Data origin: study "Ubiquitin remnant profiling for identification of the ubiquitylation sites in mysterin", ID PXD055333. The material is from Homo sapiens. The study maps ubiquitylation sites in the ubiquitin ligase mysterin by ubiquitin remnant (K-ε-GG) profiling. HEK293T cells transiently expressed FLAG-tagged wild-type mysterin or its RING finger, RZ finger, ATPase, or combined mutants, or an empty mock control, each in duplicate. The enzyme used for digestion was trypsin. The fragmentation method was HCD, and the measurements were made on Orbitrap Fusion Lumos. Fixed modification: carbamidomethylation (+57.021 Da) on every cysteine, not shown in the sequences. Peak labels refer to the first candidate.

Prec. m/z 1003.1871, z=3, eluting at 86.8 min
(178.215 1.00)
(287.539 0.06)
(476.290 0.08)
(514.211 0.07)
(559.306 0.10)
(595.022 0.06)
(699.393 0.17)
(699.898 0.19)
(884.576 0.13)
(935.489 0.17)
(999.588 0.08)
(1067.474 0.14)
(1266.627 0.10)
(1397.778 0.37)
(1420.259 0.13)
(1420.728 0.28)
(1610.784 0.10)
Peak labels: 476.290 [b5+], 699.393 [y11++], 699.898 [y11++ isotope], 884.576 [y6+], 999.588 [y7+], 1266.627 [y21++], 1397.778 [y11+], 1420.259 [y24++], 1610.784 [b15+]
Suggested sequence: APPPLPPVYSMETETPTAEDIQLLK(+114.04)R 60%; alternatively anything else 40%